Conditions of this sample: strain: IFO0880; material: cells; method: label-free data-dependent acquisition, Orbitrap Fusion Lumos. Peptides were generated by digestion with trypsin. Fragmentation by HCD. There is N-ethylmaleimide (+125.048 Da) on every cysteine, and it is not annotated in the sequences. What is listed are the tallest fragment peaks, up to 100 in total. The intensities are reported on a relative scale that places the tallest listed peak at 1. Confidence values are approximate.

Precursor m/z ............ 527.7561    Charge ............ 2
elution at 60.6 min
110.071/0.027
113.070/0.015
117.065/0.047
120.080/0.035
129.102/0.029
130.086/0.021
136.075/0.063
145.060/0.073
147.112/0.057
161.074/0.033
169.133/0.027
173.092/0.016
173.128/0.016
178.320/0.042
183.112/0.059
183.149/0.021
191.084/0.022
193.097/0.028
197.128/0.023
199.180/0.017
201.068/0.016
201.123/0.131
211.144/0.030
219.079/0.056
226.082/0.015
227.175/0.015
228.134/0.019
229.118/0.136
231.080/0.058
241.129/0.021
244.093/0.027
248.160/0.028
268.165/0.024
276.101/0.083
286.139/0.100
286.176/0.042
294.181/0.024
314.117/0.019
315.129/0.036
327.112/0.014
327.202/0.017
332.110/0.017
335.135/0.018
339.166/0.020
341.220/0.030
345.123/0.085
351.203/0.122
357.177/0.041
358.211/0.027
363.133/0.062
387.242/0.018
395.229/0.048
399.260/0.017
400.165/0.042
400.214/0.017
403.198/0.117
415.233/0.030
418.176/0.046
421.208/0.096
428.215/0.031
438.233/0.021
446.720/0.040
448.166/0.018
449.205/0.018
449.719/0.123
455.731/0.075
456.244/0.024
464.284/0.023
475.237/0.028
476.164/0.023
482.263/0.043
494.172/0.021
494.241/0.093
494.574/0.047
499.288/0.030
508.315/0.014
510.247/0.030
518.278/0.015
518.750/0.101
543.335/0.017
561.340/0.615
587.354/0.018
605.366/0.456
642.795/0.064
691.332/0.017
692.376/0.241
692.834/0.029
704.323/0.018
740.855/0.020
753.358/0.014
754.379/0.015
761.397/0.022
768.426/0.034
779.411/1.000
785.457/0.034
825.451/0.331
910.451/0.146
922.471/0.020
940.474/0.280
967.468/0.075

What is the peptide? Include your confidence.
SGMSMPIGFK
Assignment confidence: firm, 99%

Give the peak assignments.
{"117.065": "a2", "120.080": "imm. F", "129.102": "y1-H2O", "130.086": "y1-NH3", "145.060": "b2", "147.112": "y1", "183.149": "int(PI-CO)", "191.084": "int(MS-CO)", "201.068": "int(MS-H2O)", "211.144": "int(PI)", "219.079": "int(MS)", "268.165": "int(PIG)", "276.101": "b3", "294.181": "y2", "335.135": "a4", "345.123": "b4-H2O", "351.203": "y3", "363.133": "b4", "415.233": "int(PIGF)", "446.720": "y8-H2O++", "455.731": "y8++", "464.284": "y4", "475.237": "y9-H2O++", "476.164": "b5-H2O", "494.172": "b5", "518.750": "precursor-H2O++", "561.340": "y5", "692.376": "y6", "761.397": "y7-H2O", "779.411": "y7", "910.451": "y8", "967.468": "y9"}

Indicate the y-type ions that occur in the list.
y1, y2, y3, y4, y5, y6, y7, y8 and y9.